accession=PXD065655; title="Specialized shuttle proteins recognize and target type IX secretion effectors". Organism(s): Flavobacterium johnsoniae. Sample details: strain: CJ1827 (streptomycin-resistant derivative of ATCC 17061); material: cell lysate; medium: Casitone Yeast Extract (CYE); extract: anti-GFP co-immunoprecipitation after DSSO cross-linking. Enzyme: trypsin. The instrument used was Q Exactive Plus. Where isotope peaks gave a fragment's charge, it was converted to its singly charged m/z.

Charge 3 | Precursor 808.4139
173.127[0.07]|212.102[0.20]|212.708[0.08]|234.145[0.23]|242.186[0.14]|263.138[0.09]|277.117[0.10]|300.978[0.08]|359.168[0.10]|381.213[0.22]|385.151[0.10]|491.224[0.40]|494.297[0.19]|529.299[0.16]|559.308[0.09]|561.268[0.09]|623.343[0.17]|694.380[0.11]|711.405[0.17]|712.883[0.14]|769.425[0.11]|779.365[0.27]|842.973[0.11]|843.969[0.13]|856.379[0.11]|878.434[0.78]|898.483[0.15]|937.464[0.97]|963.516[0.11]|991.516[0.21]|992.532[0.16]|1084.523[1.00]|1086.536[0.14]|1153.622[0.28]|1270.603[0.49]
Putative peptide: LKPDGTVLSNQWFENAELFSK [0.99]
PTMs: none
Calculated mass: 2422.2169 Da
Mass error: +1.2 ppm
Intensity explained: 53%
Bonds covered: 10 of 20
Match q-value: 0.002
Measured neutral mass: 2422.220 Da
Specificity: one end was not made by the enzyme
Annotation: 1084.523 [y9] | 937.464 [y8] | 1270.603 [y10] | 1153.622 [b11] | 234.145 [y2] | 381.213 [y3] | 494.297 [y4] | 623.343 [y5] | 711.405 [b7] | 242.186 [b2] | 1086.536 [b19-H2O²⁺] | 694.380 [y6] | 277.117 [internal FE]